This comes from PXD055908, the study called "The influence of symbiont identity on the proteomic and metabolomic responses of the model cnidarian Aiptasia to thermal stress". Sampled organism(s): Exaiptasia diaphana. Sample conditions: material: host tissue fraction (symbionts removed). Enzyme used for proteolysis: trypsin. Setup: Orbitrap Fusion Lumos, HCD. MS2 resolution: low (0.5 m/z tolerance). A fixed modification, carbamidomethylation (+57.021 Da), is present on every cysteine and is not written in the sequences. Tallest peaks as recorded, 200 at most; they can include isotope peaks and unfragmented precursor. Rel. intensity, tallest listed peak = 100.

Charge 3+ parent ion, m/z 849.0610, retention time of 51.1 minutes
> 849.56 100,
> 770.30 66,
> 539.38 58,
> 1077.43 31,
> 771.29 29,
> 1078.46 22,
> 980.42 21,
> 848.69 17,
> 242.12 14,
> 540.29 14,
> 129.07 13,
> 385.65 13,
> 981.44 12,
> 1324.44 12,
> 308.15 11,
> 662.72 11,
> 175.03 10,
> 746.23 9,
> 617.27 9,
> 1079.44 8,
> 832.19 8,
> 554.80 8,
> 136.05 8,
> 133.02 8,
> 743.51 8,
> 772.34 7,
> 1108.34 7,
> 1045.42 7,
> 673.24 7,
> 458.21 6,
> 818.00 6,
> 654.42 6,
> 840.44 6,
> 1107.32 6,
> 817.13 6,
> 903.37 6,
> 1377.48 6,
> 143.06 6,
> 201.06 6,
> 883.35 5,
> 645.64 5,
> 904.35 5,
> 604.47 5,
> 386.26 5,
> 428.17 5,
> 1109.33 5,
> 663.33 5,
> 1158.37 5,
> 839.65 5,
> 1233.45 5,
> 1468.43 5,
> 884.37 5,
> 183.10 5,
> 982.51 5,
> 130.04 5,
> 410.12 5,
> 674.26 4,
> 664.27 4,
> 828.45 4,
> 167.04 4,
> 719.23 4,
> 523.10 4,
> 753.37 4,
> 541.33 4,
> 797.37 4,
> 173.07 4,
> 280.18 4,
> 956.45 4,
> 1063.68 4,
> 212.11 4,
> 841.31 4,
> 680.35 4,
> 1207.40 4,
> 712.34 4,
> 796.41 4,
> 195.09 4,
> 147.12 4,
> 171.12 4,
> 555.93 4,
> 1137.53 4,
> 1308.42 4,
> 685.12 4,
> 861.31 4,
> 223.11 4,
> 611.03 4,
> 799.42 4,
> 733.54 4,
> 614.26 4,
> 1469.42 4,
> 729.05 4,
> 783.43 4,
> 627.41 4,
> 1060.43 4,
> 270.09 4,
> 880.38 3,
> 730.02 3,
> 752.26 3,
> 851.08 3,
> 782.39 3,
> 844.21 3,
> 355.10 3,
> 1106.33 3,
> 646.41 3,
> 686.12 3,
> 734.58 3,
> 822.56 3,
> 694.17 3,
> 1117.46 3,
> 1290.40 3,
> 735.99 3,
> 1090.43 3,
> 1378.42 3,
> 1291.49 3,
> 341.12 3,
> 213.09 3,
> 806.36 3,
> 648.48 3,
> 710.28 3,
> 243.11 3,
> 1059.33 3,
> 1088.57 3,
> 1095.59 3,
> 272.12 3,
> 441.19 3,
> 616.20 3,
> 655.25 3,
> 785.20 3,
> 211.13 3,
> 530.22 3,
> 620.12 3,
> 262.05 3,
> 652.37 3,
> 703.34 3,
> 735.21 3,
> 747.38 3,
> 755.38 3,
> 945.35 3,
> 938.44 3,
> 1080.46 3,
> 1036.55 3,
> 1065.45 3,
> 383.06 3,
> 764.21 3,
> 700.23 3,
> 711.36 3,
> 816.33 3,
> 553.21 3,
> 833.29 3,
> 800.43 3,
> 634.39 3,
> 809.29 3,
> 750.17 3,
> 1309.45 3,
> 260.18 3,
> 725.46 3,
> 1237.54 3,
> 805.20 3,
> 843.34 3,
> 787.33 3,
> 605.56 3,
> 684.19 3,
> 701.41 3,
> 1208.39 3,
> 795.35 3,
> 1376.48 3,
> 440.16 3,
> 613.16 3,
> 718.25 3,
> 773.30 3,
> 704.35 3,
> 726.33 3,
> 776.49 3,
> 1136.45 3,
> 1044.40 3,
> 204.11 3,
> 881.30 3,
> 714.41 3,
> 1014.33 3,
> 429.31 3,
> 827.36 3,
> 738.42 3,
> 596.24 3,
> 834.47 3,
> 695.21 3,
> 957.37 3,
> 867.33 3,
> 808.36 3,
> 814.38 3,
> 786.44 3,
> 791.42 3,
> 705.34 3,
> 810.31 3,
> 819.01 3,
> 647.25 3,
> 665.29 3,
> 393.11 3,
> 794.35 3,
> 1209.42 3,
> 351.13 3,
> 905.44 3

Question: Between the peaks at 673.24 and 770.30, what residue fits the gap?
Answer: The residue mass of proline (P) is 97.05, which matches the gap of 97.06.

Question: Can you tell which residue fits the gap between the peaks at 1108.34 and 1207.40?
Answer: Delta = 99.06; match: valine (V) (residue mass 99.07).

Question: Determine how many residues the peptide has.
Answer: 23 residues long.

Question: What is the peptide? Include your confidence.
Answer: {"YSCPRPM[Oxidation]AEVTCPPLPGGTPADR": "99%"}

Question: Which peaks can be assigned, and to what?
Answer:
| m/z | ion |
|---|---|
| 136.05 | immonium Y |
| 175.03 | y1 |
| 385.65 | y8(2+) |
| 458.21 | y4 |
| 539.38 | y11(2+) |
| 554.80 | b9(2+) |
| 616.20 | y6 |
| 673.24 | y7 |
| 770.30 | y8 |
| 771.29 | y8 iso1 |
| 832.19 | b14(2+) |
| 883.35 | y9 |
| 980.42 | y10 |
| 981.44 | y10 iso1 |
| 1077.43 | y11 |
| 1078.46 | y11 iso1 |
| 1108.34 | b9 |
| 1109.33 | b9 iso1 |
| 1207.40 | b10 |
| 1208.39 | b10 iso1 |
| 1237.54 | y12 |
| 1308.42 | b11 |
| 1309.45 | b11 iso1 |

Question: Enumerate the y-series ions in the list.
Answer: y1, y4, y6, y7, y8, y9, y10, y11 and y12.

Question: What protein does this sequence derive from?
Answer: Uncharacterized protein (A0A913X0D5), residues 54 to 76; it is shared, with other genes numbering 1.

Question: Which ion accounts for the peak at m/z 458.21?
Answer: The ion observed at m/z 458.21 is y4. It represents the last 4 residues (PADR), charge 1+.